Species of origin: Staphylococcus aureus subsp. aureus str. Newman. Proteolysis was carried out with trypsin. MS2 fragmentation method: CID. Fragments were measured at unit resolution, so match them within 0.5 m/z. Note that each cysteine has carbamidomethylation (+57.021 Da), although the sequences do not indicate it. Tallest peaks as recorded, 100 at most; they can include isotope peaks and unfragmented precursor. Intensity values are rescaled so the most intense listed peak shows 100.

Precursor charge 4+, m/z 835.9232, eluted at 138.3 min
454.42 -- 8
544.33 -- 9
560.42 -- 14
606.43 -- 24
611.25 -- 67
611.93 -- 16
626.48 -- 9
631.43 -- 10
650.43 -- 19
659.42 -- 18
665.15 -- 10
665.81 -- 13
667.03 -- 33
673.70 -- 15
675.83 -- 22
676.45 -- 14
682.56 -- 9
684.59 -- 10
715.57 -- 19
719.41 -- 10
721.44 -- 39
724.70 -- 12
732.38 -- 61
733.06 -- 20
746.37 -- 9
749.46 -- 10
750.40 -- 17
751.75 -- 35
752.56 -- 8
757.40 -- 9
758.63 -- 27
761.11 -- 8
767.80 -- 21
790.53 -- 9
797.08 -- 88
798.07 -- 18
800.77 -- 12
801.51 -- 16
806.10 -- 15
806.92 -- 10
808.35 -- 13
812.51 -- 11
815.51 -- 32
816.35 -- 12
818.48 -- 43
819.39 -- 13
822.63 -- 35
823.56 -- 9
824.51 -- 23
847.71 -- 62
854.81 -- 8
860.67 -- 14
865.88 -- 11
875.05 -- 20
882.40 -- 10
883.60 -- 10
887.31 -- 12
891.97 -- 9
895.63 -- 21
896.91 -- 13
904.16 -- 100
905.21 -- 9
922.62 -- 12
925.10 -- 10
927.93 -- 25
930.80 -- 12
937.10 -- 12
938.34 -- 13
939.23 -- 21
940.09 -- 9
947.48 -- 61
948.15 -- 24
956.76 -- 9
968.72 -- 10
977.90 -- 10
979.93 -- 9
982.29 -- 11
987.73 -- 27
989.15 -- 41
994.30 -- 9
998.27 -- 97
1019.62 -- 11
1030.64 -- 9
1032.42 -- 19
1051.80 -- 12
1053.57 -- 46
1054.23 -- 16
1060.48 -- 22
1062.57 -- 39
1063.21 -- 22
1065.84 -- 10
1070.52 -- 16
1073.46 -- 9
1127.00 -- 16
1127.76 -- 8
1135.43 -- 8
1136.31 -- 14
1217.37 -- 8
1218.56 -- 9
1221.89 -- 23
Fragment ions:
560.42,y4+
631.43,y5+
746.37,y6+
882.40,y7+
732.38,y12++
797.08,y13++
847.71,y14++
904.16,y15++
947.48,y16++
998.27,y17++
1062.57,y18++
1136.31,y19++
1070.52,b9+
1217.37,b10+
824.51,b14++
875.05,b15++
1060.48,b18++
815.51,b14-H2O++
Best hit: FVK[Label:13C(6)15N(2)]DDLNDDFETSLTELEPLEK[Label:13C(6)15N(2)]DAYIVR[Label:13C(6)15N(4)]
Estimated probability: 0.99
PTMs: a heavy SILAC label on K3, a heavy SILAC label on K22 and a heavy SILAC label on R28
Monoisotopic mass: 3339.6609 Da
Matched intensity: 34%
From protein: ABC transporter ATP-binding protein (NWMN_0780, A0A0H3K7P8)
Location: 240-267
Taxon: Staphylococcus aureus
Neutral mass: 3339.664 Da
Order not fixed by the main ion series: F1-D9, L17-E18, P19-E21, Y25-R28